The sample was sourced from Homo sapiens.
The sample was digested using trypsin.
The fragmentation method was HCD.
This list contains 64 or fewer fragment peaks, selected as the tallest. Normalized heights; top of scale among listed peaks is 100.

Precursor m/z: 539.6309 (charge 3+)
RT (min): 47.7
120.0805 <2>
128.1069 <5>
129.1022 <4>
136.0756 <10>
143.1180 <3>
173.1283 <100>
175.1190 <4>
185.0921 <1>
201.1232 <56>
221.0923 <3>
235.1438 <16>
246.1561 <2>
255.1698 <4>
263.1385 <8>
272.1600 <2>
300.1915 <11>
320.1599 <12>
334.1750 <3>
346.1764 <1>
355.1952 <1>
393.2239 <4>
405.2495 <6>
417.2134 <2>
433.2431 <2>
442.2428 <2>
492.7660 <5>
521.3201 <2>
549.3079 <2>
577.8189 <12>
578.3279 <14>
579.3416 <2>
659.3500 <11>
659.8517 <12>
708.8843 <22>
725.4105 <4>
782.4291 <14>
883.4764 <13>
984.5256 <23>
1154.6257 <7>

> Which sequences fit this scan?
TVVYGITTGFGKFAR (99%)

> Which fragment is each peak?
120.0805 is immonium F, 136.0756 is immonium Y, 173.1283 is a2, 175.1190 is y1, 201.1232 is b2, 221.0923 is YG internal, 235.1438 is VY-28 internal, 246.1561 is y2, 263.1385 is VY internal, 272.1600 is GIT internal, 300.1915 is b3, 320.1599 is VYG internal, 334.1750 is YGI internal, 393.2239 is y3, 433.2431 is VYGI internal, 442.2428 is y8^2, 492.7660 is y9^2, 521.3201 is y4, 549.3079 is y10^2, 577.8189 is y11^2, 659.3500 is y12^2, 659.8517 is y12^2 M+1, 708.8843 is y13^2, 725.4105 is y6, 782.4291 is y7, 883.4764 is y8, 984.5256 is y9, 1154.6257 is y11

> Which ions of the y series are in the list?
y1, y2, y3, y4, y6, y7, y8, y9, y10, y11, y12 and y13.

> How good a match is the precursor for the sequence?
The calculated m/z is 539.6314, so the error is -0.8 ppm.

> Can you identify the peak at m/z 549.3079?
m/z 549.3079 is assigned as y10^2, that is, the last 10 residues (ITTGFGKFAR), charge 2+.